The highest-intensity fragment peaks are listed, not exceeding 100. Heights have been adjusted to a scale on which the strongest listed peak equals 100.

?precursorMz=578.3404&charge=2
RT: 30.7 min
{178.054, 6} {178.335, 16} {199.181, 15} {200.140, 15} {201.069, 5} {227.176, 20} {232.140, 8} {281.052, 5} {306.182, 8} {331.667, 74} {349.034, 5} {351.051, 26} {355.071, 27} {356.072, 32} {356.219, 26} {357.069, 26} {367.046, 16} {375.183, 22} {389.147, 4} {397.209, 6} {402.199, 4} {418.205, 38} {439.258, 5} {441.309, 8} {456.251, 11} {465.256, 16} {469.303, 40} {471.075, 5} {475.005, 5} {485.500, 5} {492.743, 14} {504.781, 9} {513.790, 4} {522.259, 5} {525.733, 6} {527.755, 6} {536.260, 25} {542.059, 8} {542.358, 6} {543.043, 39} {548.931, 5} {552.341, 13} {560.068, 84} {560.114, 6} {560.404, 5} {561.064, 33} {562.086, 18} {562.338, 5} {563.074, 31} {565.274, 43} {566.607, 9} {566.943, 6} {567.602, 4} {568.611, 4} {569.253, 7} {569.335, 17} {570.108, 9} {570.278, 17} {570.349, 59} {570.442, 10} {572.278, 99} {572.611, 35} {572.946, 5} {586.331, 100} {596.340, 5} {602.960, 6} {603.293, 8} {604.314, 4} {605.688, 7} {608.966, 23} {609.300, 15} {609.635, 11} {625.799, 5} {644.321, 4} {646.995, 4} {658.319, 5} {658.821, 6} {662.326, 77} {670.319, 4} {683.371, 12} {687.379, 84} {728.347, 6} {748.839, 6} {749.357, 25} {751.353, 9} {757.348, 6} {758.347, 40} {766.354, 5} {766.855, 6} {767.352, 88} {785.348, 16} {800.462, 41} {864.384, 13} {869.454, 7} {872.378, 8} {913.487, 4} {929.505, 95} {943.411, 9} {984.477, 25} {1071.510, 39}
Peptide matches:
* LIEITPSNLR, probability 90%
Chemical formula: C51H90N14O16
Matched intensity: 28%
Backbone bonds with an ion: 4 of 9
Neutral mass: 1154.666 Da
What each peak is: 586.33 (y(5)), 929.51 (y(8)), 687.38 (y(6)), 570.35 (b(5)), 800.46 (y(7)), 469.30 (b(4)), 356.22 (b(3)), 227.18 (b(2)), 569.34 (prec-H2O++), 465.26 (y(8)++), 199.18 (a(2)), 552.34 (b(5)-H2O), 456.25 (y(8)-H2O++), 441.31 (a(4)), 542.36 (a(5))

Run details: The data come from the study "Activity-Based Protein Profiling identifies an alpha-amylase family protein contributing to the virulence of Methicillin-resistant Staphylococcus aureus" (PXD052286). Taxon: Staphylococcus aureus. Conditions of this sample: strain: USA300 JE2; material: cells; medium: tryptic soy agar with 100 mM MgCl2; time: 24 h growth; extract: streptavidin enrichment of probe-labelled proteins. Proteins were subjected to digestion with trypsin. The instrument was LTQ Orbitrap, and the fragmentation method was CID.